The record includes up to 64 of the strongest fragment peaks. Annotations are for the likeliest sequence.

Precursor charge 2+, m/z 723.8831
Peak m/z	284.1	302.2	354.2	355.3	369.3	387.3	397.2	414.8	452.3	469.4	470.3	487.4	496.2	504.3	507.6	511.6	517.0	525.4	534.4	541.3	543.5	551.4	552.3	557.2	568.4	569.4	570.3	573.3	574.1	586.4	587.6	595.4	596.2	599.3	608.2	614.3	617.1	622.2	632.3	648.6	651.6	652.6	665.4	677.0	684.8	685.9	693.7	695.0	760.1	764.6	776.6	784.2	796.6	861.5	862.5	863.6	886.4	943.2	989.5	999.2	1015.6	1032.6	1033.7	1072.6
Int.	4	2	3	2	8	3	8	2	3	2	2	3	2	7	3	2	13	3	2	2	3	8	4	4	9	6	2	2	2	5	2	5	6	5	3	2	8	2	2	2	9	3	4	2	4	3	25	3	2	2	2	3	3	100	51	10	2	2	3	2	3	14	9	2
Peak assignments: 284.1 = b3-H2O | 302.2 = b3 | 387.3 = a4 | 397.2 = b4-H2O | 504.3 = y4 | 517.0 = y8++ | 568.4 = b5-H2O | 586.4 = b5 | 587.6 = b5 M+1 | 665.4 = b6-H2O | 796.6 = b7 | 861.5 = y7 | 862.5 = y7 M+1 | 1015.6 = y8-NH3 | 1032.6 = y8 | 1033.7 = y8 M+1 | 1072.6 = b9
Proposed peptide: VDSIK[Carbamyl]PLFEEAR
Estimated probability: 0.90
PTMs: carbamylation on K5
Chemical formula: C64H103N17O21
Monoisotopic mass: 1445.7514 Da
Mass error: +0.1 ppm
Cleavages seen: 6 of 11
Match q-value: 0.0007
Precursor neutral mass: 1445.752 Da

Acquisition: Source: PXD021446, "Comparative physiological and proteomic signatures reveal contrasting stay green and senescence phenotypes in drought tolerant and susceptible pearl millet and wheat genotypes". Organisms in this study: Triticum aestivum and [Pennisetum] glaucum subsp. monodii. The sample: extract: total protein, SDS-PAGE pre-fractionated, in-gel tryptic digest. The proteins were cleaved with trypsin. The instrument in this experiment was LTQ Orbitrap Elite; ions were fragmented by CID. Fragments were measured at unit resolution, so match them within 0.5 m/z.